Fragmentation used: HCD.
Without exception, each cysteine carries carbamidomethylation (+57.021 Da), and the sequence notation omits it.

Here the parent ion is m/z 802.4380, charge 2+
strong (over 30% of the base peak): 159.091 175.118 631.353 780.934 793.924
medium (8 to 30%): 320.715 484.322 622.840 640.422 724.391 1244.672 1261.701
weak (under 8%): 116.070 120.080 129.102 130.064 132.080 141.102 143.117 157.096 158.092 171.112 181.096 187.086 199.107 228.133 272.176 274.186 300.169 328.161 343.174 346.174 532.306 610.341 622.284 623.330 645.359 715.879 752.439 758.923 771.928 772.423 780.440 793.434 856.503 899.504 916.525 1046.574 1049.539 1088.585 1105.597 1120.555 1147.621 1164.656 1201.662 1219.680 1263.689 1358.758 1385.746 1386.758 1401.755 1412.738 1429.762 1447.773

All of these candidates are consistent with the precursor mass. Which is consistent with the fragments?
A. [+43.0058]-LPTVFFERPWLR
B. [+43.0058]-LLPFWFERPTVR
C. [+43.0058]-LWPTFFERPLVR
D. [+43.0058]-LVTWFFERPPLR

[+43.0058]-LWPTFFERPLVR (C).

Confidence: near certain
Explained peaks:
m/z 120.08: immonium F
m/z 129.10: a1
m/z 157.10: b1
m/z 158.09: y1-NH3
m/z 159.09: immonium W
m/z 171.11: internal PT-CO
m/z 175.12: y1
m/z 181.10: internal PT-H2O
m/z 199.11: internal PT
m/z 274.19: y2
m/z 343.17: b2
m/z 346.17: internal PTF
m/z 484.32: y4
m/z 532.31: y8++
m/z 622.28: internal PTFFE
m/z 622.84: y10-NH3++
m/z 631.35: y10++
m/z 640.42: y5
m/z 715.88: y11-NH3++
m/z 724.39: y11++
m/z 752.44: y6-NH3
m/z 793.43: precursor-H2O++
m/z 793.92: precursor-NH3++
m/z 899.50: y7-NH3
m/z 916.53: y7
m/z 1046.57: y8-NH3
m/z 1120.56: b8
m/z 1147.62: y9-NH3
m/z 1164.66: y9
m/z 1244.67: y10-NH3
m/z 1261.70: y10
m/z 1401.76: a11
m/z 1412.74: b11-NH3
m/z 1429.76: b11
m/z 1447.77: y11